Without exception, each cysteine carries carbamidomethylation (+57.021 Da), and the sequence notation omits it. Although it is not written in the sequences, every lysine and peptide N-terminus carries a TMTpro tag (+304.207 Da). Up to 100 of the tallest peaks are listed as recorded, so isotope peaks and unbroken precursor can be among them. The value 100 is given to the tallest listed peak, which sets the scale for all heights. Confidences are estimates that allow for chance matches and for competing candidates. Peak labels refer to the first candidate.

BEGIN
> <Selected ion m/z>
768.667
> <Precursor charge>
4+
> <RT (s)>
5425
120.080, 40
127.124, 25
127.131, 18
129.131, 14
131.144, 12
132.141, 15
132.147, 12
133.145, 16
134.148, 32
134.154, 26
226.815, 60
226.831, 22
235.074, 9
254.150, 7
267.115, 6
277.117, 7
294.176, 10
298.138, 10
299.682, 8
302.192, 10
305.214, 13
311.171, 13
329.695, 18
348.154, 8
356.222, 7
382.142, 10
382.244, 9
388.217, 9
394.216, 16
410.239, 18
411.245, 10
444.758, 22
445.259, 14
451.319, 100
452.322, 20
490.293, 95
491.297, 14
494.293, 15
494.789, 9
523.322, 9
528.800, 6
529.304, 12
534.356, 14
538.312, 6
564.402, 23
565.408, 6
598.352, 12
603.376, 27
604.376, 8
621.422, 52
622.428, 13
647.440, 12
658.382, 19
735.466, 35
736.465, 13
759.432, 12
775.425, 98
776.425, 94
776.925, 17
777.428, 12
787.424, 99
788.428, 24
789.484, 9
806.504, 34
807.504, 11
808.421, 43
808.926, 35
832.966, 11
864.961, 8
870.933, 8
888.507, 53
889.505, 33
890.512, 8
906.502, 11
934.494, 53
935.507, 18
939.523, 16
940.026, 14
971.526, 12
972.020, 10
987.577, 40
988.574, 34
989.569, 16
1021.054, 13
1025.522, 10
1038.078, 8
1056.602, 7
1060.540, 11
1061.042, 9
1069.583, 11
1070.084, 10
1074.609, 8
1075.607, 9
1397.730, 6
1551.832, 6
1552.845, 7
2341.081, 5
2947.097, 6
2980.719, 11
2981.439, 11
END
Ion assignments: y1 +K = 451.319 | y2 +M[+15.9949] = 598.352 | y2 2+ = 299.682 | y3 2+ +L = 356.222 | y11 2+ = 808.421 | y12 2+ +I = 864.961 | y15 2+ +GGV = 971.526 | y16 2+ +V = 1021.054 | y17 2+ +P = 1069.583 | b2 +GQ = 490.293 | b4 +PA = 658.382 | b5 +E = 787.424 | b6 +F = 934.494 | y2-CH4SO = 534.356 | y3-CH4SO = 647.440 | y11-CH4SO = 1551.832 | y11-CH4SO 2+ = 776.425 | y12-CH4SO 2+ = 832.966 | y15-CH4SO 2+ = 939.523 | a5 = 759.432 | a6 = 906.502 | PVG internal = 254.150 | PAE internal = 298.138 | PVGG internal = 311.171 | AEF internal = 348.154 | PVGGV internal = 410.239 | PVGGVI internal = 523.322 | imm(F) = 120.080 | tag ion = 305.214 | tag reporter = 127.124 | tag reporter = 127.131 | tag reporter = 129.131 | tag reporter = 131.144 | tag reporter = 132.141 | tag reporter = 132.147 | tag reporter = 133.145 | tag reporter = 134.148 | tag reporter = 134.154 | PVGGV internal iso1 = 411.245 | y1 iso1 = 452.322 | b2 iso1 = 491.297 | y11-CH4SO 2+ iso1 = 776.925 | y11-CH4SO 2+ iso2 = 777.428 | b5 iso1 = 788.428 | y11 2+ iso1 = 808.926 | y15-CH4SO 2+ iso1 = 940.026 | y15 2+ iso1 = 972.020 | y17 2+ iso1 = 1070.084 | y11-CH4SO iso1 = 1552.845
Sequences that fit:
1. GQPAEFPVGGVIPGWTEALQLM[+15.9949]K plus a sodium ion in place of a proton (+21.982 Da), site not determined: 90%
Organism: Bdellovibrio bacteriovorus

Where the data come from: Peptides were generated by digestion with trypsin. Measured on Orbitrap Fusion Lumos.